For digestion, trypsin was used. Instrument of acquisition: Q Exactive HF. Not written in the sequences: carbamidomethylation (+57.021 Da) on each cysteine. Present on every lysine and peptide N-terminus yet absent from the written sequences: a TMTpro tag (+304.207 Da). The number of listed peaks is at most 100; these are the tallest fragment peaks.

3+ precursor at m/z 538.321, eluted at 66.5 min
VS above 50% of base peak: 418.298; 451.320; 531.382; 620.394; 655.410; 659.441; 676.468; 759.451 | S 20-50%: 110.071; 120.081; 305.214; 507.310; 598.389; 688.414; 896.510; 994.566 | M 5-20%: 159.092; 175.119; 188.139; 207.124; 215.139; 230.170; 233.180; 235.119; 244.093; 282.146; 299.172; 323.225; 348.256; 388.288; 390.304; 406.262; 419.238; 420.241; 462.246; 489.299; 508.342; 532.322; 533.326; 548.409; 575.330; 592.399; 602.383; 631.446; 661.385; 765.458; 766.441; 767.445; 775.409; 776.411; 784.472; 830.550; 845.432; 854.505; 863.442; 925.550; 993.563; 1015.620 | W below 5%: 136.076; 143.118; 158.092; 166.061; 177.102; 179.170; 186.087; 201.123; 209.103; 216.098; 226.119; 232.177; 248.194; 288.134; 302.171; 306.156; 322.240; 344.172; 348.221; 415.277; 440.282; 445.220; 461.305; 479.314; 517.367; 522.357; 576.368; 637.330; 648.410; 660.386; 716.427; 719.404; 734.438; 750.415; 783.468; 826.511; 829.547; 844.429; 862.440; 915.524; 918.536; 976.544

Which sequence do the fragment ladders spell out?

For precursor m/z 538.321 and charge 3+: neutral mass 1611.941 Da.

Here is the y series, read from the C-terminus and starting from water plus a proton (19.018):
y1 175.119: +156.101 = R
y3 462.246: +287.127 = a gap, perhaps M + R, or T + W
y4 575.330: +113.084 = L/I
y5 688.414: +113.084 = L/I
y6 759.451: +71.037 = A
y7 896.510: +137.059 = H
y8 993.563: +97.053 = P
How far from the last y ion to MH+? 619.39 = a gap, not read here

b series, read from the N-terminus, beginning at a proton (1.007):
b1 406.262: +405.255 = T with the terminal +304.21
b2 507.310: +101.048 = T
b3 620.394: +113.084 = L/I
b5 854.505: +234.111 = a gap, perhaps A + Y, or F + S, or H + P
b6 925.550: +71.045 = A

The steps fix TTLPHALL{287.127}R, where a mass stands for residues that they leave open. Mass does not tell L from I, so L stands for either.

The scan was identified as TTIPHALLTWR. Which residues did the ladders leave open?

287.127 Da is TW, whose residues add up to 287.127.
The whole peptide comes to 1611.942 Da, against 1611.941 measured.

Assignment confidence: 0.99
Assigned peaks: y1 (175.119), y3 (462.246), y4 (575.330), y5 (688.414), y6 (759.451), y7 (896.510), y8 (993.563), b1 (406.262), b2 (507.310), b3 (620.394), b5 (854.505), b6 (925.550), y1-NH3 (158.092), y2-NH3 (344.172), y3-NH3 (445.220), y8-NH3 (976.544), b2-H2O (489.299), b3-H2O (602.383), a2 (479.314), a3 (592.399), a5 (826.511), prec-H2O^3 (532.322), int. PHA (306.156), int. IPHA (419.238), H immonium (110.071), W immonium (159.092), whole tag (305.214)